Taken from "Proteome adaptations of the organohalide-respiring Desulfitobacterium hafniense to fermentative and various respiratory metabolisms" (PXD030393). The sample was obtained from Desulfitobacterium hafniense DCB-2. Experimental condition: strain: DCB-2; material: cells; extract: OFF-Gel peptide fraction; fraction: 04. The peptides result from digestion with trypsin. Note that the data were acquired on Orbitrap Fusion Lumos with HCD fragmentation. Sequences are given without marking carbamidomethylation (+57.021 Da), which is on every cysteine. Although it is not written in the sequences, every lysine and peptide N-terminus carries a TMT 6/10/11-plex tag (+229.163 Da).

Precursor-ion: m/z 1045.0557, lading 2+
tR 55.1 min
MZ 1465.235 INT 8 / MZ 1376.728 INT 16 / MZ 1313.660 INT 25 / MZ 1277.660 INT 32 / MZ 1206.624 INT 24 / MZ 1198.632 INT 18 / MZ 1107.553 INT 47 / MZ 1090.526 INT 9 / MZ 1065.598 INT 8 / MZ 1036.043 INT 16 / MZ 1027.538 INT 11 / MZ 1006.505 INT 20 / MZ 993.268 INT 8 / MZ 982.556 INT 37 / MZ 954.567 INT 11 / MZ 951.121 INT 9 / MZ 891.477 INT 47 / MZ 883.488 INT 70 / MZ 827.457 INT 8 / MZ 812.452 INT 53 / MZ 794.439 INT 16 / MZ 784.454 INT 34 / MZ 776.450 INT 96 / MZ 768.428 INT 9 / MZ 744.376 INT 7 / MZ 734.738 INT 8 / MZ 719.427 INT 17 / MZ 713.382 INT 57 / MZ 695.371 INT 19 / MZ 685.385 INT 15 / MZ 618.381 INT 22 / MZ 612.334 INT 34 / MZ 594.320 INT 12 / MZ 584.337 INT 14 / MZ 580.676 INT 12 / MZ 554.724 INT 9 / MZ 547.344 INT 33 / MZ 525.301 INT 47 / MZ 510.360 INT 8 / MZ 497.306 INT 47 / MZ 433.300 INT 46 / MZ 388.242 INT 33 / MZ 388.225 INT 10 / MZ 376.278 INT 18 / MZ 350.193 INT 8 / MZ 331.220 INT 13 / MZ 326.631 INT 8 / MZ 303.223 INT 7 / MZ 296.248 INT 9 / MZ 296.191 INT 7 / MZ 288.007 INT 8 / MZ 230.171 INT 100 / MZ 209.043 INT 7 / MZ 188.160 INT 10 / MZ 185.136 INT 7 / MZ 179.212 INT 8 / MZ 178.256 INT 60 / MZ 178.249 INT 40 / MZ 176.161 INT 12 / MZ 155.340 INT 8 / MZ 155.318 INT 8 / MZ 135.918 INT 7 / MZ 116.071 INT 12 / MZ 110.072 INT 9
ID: TGHSTVAVTDDGTANGK
Confidence in the match: very strong, 99%
PTMs: only the fixed ones | Formula: C81[13C]8H147N23[15N]2O32 | Intensity explained: 78% | Bonds covered: 16 of 16 | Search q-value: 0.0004 | Protein match: IMP dehydrogenase (Dhaf_3214, B8G1I1) | Taxon: Desulfitobacterium hafniense
What each peak is: imm H (110.072) | intact tag (230.171) | a1+ (303.223) | b1+ (331.220) | y1+ (376.278) | b2+ (388.242) | y2+ (433.300) | a3+ (497.306) | b3+ (525.301) | y3+ (547.344) | a4+ (584.337) | b4-H2O+ (594.320) | b4+ (612.334) | y4+ (618.381) | a5+ (685.385) | b5-H2O+ (695.371) | b5+ (713.382) | y5+ (719.427) | y6+ (776.450) | a6+ (784.454) | b6-H2O+ (794.439) | b6+ (812.452) | b7+ (883.488) | y7+ (891.477) | a8+ (954.567) | b8+ (982.556) | y8+ (1006.505) | parent-H2O++ (1036.043) | b9-H2O+ (1065.598) | y9-NH3+ (1090.526) | y9+ (1107.553) | b10+ (1198.632) | y10+ (1206.624) | y11+ (1277.660) | b11+ (1313.660) | y12+ (1376.728)